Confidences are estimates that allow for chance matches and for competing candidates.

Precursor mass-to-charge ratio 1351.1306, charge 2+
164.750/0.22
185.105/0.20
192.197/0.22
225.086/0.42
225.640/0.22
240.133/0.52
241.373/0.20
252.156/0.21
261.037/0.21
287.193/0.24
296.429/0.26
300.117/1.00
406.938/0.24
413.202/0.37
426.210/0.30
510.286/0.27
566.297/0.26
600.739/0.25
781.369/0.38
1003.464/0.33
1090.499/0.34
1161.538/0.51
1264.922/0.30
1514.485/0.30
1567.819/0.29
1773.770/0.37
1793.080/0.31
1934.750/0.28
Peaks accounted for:
  510.286 y4
  1003.464 y9
  1090.499 y10 +S
  1161.538 y11 +A
  300.117 b3 +(ac)-AEG
  413.202 b4 +L
  781.369 b8
  225.086 b2-18
  240.133 int. PAA
  426.210 int. PAAW
Rank 1: (ac)-AEGLEPAAWVTEMLASGSDSFYTVK
Probability correct: 40%
Precursor neutral mass: 2700.247 Da

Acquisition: The sample material stems from Flavobacterium johnsoniae UW101. Sample conditions: strain: UW101; material: soluble fraction; extract: SDS-PAGE gel bands, trypsin digest. Digestion: trypsin. Source instrument: Orbitrap Fusion Lumos.